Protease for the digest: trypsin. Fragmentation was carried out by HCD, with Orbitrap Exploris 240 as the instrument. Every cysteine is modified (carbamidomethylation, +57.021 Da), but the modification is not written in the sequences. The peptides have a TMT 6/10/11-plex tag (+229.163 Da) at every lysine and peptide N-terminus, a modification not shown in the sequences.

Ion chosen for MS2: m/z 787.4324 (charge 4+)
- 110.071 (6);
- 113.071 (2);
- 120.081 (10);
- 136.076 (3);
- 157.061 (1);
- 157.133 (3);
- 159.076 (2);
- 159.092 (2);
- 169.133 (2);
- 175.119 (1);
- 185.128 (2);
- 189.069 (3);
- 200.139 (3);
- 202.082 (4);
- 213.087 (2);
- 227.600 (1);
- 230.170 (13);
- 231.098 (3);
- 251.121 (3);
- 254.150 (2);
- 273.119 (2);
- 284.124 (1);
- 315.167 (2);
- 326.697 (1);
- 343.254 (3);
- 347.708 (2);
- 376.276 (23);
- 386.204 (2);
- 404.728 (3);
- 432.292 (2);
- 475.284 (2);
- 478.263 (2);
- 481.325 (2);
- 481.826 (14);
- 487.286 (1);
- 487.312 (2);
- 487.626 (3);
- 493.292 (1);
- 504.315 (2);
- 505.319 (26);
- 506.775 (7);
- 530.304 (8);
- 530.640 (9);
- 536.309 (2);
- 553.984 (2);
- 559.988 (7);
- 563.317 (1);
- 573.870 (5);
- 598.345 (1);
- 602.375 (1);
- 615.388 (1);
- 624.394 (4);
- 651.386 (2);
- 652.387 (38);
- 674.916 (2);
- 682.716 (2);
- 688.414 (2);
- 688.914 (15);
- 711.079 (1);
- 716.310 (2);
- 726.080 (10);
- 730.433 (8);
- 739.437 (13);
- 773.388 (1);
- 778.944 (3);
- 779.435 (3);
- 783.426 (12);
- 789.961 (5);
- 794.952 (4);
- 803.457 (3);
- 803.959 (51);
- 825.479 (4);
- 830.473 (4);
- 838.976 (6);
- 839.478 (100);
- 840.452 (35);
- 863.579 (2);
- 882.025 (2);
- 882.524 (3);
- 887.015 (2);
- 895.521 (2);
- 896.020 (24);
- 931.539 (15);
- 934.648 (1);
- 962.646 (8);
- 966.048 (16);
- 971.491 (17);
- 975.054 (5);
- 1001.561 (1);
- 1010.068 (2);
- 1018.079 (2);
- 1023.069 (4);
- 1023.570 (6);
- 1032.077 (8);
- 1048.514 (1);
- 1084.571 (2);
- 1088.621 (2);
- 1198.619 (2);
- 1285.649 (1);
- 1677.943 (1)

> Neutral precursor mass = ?
Using (m/z − 1.00728) × 4, the mass is 3145.700 Da.

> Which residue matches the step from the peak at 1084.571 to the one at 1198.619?
The two peaks differ by 114.048; this matches asparagine (N), residue mass 114.043.

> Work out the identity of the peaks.
376.276 y1 +K, 505.319 y2 +E, 652.387 y3 +F, 326.697 y3++, 783.426 y4 +M, 840.452 y5 +G, 971.491 y6 +M, 1084.571 y7 +L, 1198.619 y8 +N, 1285.649 y9 +S, 343.254 b1 +I, 863.579 b3 +YK, 432.292 b3++, 962.646 b4 +V, 481.826 b4++, 573.870 b6++ +PS, 624.394 b7++ +T, 688.914 b8++ +E, 739.437 b9++ +T, 803.959 b10++ +E, 1677.943 b11 +A, 839.478 b11++, 896.020 b12++ +L, 931.539 b13++ +A, 975.054 b14++ +S, 1032.077 b15++ +N, 1088.621 b16++ +L, 487.312 y2-H2O, 615.388 b7-H2O++, 730.433 b9-H2O++, 794.952 b10-H2O++, 830.473 b11-H2O++, 887.015 b12-H2O++, 966.048 b14-H2O++, 1023.069 b15-H2O++, 1023.570 b15-NH3++, 934.648 a4, 157.133 internal AL-CO, 159.076 internal AS, 185.128 internal AL, 189.069 internal MG, 202.082 internal SN, 213.087 internal TE-H2O, 231.098 internal TE, 273.119 internal ASN, 315.167 internal SNL, 386.204 internal LASN, 120.081 immonium F, 136.076 immonium Y, 230.170 intact tag

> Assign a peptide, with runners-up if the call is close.
IYKVPSTETEALASNLMGMFEK
Posterior probability: 99%

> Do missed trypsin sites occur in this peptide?
Total missed: 1 (after K3).

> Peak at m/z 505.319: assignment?
m/z 505.319 is due to y2, that is, the last 2 residues (EK), charge 1+.

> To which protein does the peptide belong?
Rab GDP dissociation inhibitor alpha (Gdi1, P50396), residues 116 to 137.

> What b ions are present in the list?
b1, b3, b4, b6, b7, b8, b9, b10, b11, b12, b13, b14, b15 and b16.